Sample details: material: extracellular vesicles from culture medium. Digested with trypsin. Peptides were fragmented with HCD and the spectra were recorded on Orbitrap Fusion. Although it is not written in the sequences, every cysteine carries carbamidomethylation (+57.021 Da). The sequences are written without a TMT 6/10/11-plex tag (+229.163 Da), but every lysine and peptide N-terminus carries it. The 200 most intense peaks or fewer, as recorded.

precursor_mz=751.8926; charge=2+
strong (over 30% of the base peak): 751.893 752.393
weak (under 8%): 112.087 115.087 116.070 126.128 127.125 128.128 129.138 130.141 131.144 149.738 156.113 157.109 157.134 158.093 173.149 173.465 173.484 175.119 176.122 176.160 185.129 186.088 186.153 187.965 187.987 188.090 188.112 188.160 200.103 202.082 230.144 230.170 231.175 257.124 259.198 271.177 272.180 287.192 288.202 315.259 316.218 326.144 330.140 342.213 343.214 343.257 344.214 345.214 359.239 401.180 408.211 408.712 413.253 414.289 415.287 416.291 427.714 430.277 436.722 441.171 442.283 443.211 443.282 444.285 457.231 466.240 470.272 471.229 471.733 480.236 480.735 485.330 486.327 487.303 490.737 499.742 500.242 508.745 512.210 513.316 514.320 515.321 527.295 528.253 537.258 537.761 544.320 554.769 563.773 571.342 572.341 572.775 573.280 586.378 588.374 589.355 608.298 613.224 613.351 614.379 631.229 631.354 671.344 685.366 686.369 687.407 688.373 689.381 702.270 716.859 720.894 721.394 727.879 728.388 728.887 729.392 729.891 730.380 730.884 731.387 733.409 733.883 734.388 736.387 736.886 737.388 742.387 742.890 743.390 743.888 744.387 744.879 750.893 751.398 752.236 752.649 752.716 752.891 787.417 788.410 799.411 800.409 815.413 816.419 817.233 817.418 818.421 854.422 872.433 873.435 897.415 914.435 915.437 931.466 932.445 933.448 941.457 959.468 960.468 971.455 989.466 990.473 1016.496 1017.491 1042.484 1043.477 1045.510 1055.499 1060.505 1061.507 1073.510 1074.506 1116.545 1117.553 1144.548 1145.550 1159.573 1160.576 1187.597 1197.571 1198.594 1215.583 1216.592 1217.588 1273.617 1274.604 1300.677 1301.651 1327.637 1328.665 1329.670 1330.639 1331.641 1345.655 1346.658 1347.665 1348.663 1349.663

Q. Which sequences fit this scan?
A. GGVAGDEGSGGAALR (99%)

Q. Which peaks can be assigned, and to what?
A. 175.119 y1 | 288.202 y2 | 359.239 y3 | 430.277 y4 | 487.303 y5 | 544.320 y6 | 631.354 y7 | 688.373 y8 | 817.418 y9 | 932.445 y10 | 989.466 y11 | 1060.505 y12 | 1159.573 y13 | 287.192 b1 | 344.214 b2 | 443.282 b3 | 514.320 b4 | 571.342 b5 | 686.369 b6 | 815.413 b7 | 872.433 b8 | 959.468 b9 | 1016.496 b10 | 1073.510 b11 | 1144.548 b12 | 1215.583 b13 | 1328.665 b14 | 157.109 y1-H2O | 158.093 y1-NH3 | 271.177 y2-NH3 | 342.213 y3-NH3 | 413.253 y4-NH3 | 470.272 y5-NH3 | 527.295 y6-NH3 | 671.344 y8-NH3 | 799.411 y9-H2O | 914.435 y10-H2O | 971.455 y11-H2O | 1043.477 y12-NH3 | 1198.594 y14-H2O | 854.422 b8-H2O | 941.457 b9-H2O | 1055.499 b11-H2O | 1197.571 b13-H2O | 259.198 a1 | 316.218 a2 | 415.287 a3 | 486.327 a4 | 787.417 a7 | 931.466 a9 | 1045.510 a11 | 1116.545 a12 | 1300.677 a14 | 742.890 prec-H2O²⁺ | 751.893 prec²⁺ | 157.134 int(AL-CO) | 185.129 int(AL) | 186.088 int(GGA) | 200.103 int(GAA) | 202.082 int(GSG) | 257.124 int(GGAA) | 112.087 imm R-NH3 | 230.170 whole tag | 126.128 tag reporter | 127.125 tag reporter | 128.128 tag reporter | 129.138 tag reporter | 130.141 tag reporter | 131.144 tag reporter | 176.122 y1 13C | 231.175 whole tag 13C | 272.180 y2-NH3 13C | 343.214 y3-NH3 13C | 345.214 b2 13C | 416.291 a3 13C | 444.285 b3 13C | 515.321 b4 13C | 572.341 b5 13C | 689.381 y8 13C | 743.390 prec-H2O²⁺ 13C | 743.888 prec-H2O²⁺ 13C2 | 744.387 prec-H2O²⁺ 13C3 | 752.393 prec²⁺ 13C | 752.891 prec²⁺ 13C2 | 800.409 y9-H2O 13C | 816.419 b7 13C | 818.421 y9 13C | 873.435 b8 13C | 915.437 y10-H2O 13C | 933.448 y10 13C | 960.468 b9 13C | 990.473 y11 13C | 1017.491 b10 13C | 1061.507 y12 13C | 1074.506 b11 13C | 1117.553 a12 13C | 1145.550 b12 13C | 1160.576 y13 13C | 1216.592 b13 13C | 1217.588 b13 13C2 | 1329.670 b14 13C

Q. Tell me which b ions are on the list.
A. b1, b2, b3, b4, b5, b6, b7, b8, b9, b10, b11, b12, b13 and b14.

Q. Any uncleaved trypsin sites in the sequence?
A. Zero missed sites.

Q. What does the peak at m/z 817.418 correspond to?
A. The peak at m/z 817.418 is y9: the last 9 residues (EGSGGAALR), charge 1+.

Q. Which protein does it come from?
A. Cytoplasmic dynein 2 heavy chain 1 (DHC1B, Q9SMH5), residues 559 to 573 (shared; other genes: 1).